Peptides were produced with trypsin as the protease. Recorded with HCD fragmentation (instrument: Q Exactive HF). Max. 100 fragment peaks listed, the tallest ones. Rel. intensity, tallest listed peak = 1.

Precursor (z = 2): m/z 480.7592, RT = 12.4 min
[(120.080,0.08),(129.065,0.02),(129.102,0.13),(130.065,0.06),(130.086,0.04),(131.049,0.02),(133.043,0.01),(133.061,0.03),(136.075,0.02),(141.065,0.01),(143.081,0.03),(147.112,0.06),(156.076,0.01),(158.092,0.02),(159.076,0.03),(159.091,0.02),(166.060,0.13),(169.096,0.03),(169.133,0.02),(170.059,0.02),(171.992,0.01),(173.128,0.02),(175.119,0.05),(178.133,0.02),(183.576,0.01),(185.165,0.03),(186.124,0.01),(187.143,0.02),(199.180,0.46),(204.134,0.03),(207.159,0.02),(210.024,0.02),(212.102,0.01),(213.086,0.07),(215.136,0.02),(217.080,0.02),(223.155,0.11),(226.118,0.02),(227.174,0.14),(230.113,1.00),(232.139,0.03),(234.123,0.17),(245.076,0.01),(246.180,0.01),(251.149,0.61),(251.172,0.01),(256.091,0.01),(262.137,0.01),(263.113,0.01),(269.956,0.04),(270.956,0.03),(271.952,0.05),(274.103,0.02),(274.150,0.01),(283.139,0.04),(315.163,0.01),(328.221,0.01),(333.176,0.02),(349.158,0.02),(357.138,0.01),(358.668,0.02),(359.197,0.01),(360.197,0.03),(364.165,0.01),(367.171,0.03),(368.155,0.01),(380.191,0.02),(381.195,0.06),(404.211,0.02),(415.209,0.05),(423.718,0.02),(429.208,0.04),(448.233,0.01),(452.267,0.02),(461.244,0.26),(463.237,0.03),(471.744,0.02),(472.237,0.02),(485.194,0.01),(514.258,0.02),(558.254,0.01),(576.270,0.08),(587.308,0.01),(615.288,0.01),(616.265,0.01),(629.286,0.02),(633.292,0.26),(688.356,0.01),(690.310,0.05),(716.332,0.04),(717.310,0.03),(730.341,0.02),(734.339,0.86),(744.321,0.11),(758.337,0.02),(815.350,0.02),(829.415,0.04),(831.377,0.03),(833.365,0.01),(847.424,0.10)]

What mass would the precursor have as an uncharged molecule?
Subtract 1.00728 from the m/z and multiply the result by 2: 959.504 Da.

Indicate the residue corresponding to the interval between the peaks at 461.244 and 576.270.
Observed difference: 115.026. Matching residue: aspartate (D). Residue mass: 115.027.

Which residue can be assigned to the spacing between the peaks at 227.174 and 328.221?
The match is threonine (T): gap 101.047, residue mass 101.048.

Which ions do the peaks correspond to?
[(175.119, "y1 +R"), (232.139, "y2 +G"), (360.197, "y3 +Q"), (461.244, "y4 +T"), (576.270, "y5 +D"), (633.292, "y6 +G"), (734.339, "y7 +T"), (847.424, "y8 +L"), (227.174, "b2 +LL"), (328.221, "b3 +T"), (158.092, "y1-17"), (558.254, "y5-18"), (616.265, "y6-17"), (716.332, "y7-18"), (717.310, "y7-17"), (358.668, "y7-18^2"), (829.415, "y8-18"), (415.209, "y8-18^2"), (199.180, "a2"), (256.091, "internal TGD-18"), (274.103, "internal TGD")]

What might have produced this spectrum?
LLTGDTQGR
P(correct): 99%

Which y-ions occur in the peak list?
y1, y2, y3, y4, y5, y6, y7 and y8.

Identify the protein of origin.
Alpha-1B-glycoprotein (A1BG, P04217), residues 82 to 90.

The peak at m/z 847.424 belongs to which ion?
The identity of the m/z 847.424 peak is y8: the last 8 residues (LTGDTQGR), charge 1+.